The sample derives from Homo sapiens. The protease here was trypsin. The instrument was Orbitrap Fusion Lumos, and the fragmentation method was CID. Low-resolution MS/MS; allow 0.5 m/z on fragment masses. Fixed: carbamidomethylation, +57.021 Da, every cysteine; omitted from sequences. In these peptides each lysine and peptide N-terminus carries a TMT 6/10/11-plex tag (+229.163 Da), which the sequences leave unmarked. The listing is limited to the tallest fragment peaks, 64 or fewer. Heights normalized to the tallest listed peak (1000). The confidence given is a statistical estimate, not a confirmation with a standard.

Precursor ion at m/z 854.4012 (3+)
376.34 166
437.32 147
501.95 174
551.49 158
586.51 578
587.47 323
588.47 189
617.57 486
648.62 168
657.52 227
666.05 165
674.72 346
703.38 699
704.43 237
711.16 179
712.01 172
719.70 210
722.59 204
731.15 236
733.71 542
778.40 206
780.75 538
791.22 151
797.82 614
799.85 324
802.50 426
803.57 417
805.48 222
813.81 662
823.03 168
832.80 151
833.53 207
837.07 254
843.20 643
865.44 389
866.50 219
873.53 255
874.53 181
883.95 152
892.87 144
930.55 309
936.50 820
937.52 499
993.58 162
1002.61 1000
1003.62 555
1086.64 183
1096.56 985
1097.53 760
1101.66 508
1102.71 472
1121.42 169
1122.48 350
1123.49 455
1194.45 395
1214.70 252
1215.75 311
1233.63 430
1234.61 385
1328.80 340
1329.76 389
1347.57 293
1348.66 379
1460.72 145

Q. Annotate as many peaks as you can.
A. 778.40 -> y6, 865.44 -> y7, 936.50 -> y8, 1096.56 -> y9, 1233.63 -> y10, 617.57 -> y10 2+, 1347.57 -> y11, 674.72 -> y11 2+, 1460.72 -> y12, 731.15 -> y12 2+, 780.75 -> y13 2+, 703.38 -> b4, 802.50 -> b5, 873.53 -> b6, 437.32 -> b6 2+, 1002.61 -> b7, 501.95 -> b7 2+, 1101.66 -> b8, 551.49 -> b8 2+, 1214.70 -> b9, 1328.80 -> b10, 733.71 -> b11 2+, 813.81 -> b12 2+, 892.87 -> b14 2+, 1194.45 -> b19 2+, 704.43 -> b4 isotope, 866.50 -> y7 isotope, 874.53 -> b6 isotope, 937.52 -> y8 isotope, 1003.62 -> b7 isotope, 1097.53 -> y9 isotope, 1234.61 -> y10 isotope

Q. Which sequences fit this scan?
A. QTEDVAEVLNHCASSNWSER (secure)

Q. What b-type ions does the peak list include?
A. b4, b5, b6, b7, b8, b9, b10, b11, b12, b14 and b19.